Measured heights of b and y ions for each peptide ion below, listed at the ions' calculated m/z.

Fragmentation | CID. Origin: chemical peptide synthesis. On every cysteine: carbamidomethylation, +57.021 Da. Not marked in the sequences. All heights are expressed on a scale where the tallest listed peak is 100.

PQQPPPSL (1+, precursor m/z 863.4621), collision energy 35
316.187 5 y(3)+
354.177 1 b(3)+
413.239 22 y(4)+
451.230 1 b(4)+
510.292 100 y(5)+
638.351 4 y(6)+
732.367 4 b(7)+

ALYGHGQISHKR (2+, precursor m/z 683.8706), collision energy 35
303.214 7 y(2)+
405.213 3 b(4)+
413.238 2 y(7)++
440.273 14 y(3)+
464.238 2 b(9)++
481.768 28 y(8)++
510.278 38 y(9)++
527.305 26 y(4)+
542.272 20 b(5)+
591.810 100 y(10)++
596.815 6 b(11)++
599.294 10 b(6)+
640.389 27 y(5)+
648.352 16 y(11)++
727.352 9 b(7)+
768.448 13 y(6)+
825.469 64 y(7)+
840.436 21 b(8)+
927.468 6 b(9)+
962.528 16 y(8)+
1019.549 17 y(9)+
1064.527 5 b(10)+
1182.613 7 y(10)+
1192.622 26 b(11)+

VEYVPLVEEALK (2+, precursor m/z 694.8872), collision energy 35
229.118 8 b(2)+
392.182 24 b(3)+
449.766 4 y(8)++
460.277 2 y(4)+
491.250 29 b(4)+
580.832 2 y(10)++
589.319 3 y(5)+
688.388 1 y(6)+
800.455 3 b(7)+
801.472 2 y(7)+
898.524 100 y(8)+
929.498 1 b(8)+
997.593 9 y(9)+
1160.656 27 y(10)+
1242.662 1 b(11)+

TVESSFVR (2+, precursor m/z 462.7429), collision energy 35
175.119 3 y(1)+
201.123 32 b(2)+
274.187 2 y(2)+
330.166 7 b(3)+
362.685 4 y(6)++
412.219 2 y(7)++
417.198 2 b(4)+
421.256 4 y(3)+
504.230 1 b(5)+
508.288 4 y(4)+
595.320 18 y(5)+
724.362 100 y(6)+
750.367 1 b(7)+

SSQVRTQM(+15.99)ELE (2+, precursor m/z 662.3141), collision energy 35
261.145 4 y(2)+
303.130 1 b(3)+
390.187 3 y(3)+
402.198 3 b(4)+
467.724 2 b(8)++
532.245 31 b(9)++
537.222 6 y(4)+
558.299 10 b(5)+
575.282 45 y(9)++
588.788 100 b(10)++
766.329 7 y(6)+
787.406 8 b(7)+
922.430 8 y(7)+
934.441 12 b(8)+
1021.498 3 y(8)+
1063.484 11 b(9)+
1176.568 3 b(10)+

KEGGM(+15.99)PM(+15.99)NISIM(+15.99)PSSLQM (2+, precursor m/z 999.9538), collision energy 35
372.188 4 b(4)+
391.201 4 y(3)+
478.233 4 y(4)+
495.723 2 b(9)++
519.223 14 b(5)+
565.265 2 y(5)+
595.781 4 b(11)++
616.276 4 b(6)+
662.318 78 y(6)+
669.299 6 b(12)++
717.825 2 b(13)++
761.341 6 b(14)++
763.311 14 b(7)+
804.857 8 b(15)++
809.353 51 y(7)+
861.399 24 b(16)++
877.354 10 b(8)+
922.437 6 y(8)+
925.428 53 b(17)++
990.438 61 b(9)+
1009.469 12 y(9)+
1077.470 12 b(10)+
1122.553 8 y(10)+
1190.554 69 b(11)+
1236.596 4 y(11)+
1337.590 100 b(12)+
1383.632 4 y(12)+
1434.643 4 b(13)+
1480.684 22 y(13)+
1521.675 8 b(14)+
1608.707 6 b(15)+
1627.720 8 y(14)+
1721.791 14 b(16)+
1741.763 4 y(16)+

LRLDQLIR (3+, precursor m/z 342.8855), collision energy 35
175.119 10 y(1)+
201.147 10 y(3)++
249.655 22 b(4)++
265.176 7 y(4)++
270.192 18 b(2)+
288.203 100 y(2)+
313.685 64 b(5)++
322.690 3 y(5)++
370.227 48 b(6)++
379.232 8 y(6)++
383.277 2 b(3)+
401.287 65 y(3)+
426.769 3 b(7)++
457.283 5 y(7)++
498.303 9 b(4)+
529.346 5 y(4)+
626.362 23 b(5)+
739.446 1 b(6)+